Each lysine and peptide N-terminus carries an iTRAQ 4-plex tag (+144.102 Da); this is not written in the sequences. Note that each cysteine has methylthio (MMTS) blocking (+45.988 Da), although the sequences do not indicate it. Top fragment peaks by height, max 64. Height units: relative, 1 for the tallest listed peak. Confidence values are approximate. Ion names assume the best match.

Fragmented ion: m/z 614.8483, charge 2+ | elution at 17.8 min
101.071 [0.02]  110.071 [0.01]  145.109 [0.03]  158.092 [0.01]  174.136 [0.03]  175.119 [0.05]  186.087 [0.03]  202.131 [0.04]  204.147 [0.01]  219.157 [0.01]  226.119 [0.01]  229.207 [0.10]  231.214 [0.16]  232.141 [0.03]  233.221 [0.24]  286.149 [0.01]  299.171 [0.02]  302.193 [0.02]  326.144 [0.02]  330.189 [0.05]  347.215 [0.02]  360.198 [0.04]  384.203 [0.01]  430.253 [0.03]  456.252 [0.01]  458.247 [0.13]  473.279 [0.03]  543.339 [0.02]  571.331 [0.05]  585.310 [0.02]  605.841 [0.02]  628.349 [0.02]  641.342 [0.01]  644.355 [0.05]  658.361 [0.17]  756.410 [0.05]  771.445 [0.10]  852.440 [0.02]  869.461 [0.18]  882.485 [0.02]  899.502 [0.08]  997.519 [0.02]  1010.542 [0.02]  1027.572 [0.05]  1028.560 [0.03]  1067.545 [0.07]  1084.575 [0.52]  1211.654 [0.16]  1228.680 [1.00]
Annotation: 175.119 (y1 +R) | 360.198 (y3 +GQ) | 473.279 (y4 +L) | 658.361 (y6 +GQ) | 771.445 (y7 +I) | 899.502 (y8 +Q) | 202.131 (b1 +G) | 330.189 (b2 +Q) | 458.247 (b3 +Q) | 571.331 (b4 +I) | 628.349 (b5 +G) | 756.410 (b6 +Q) | 158.092 (y1-NH3) | 286.149 (y2-NH3) | 456.252 (y4-NH3) | 882.485 (y8-NH3) | 1010.542 (y9-NH3) | 174.136 (a1) | 302.193 (a2) | 430.253 (a3) | 543.339 (a4) | 605.841 (p-H2O^2) | 1228.680 (p) | 299.171 (int QIG) | 101.071 (Q immonium) | 145.109 (cleaved tag)
Candidate: GQQIGQLGQR [firm, 99%]
PTMs: only the fixed ones
Monoisotopic mass: 1227.6806 Da
Precursor mass error: +1.2 ppm
Explained intensity: 54%
Cleavages seen: 8 of 9
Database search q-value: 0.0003
Precursor neutral mass: 1227.682 Da
Residues the ladder does not order: G8-Q9

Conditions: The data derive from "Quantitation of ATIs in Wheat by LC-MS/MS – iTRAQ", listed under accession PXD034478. Organisms in this study: Triticum aestivum and Triticum turgidum subsp. durum. Proteolysis: trypsin. MS/MS acquired on Q Exactive HF.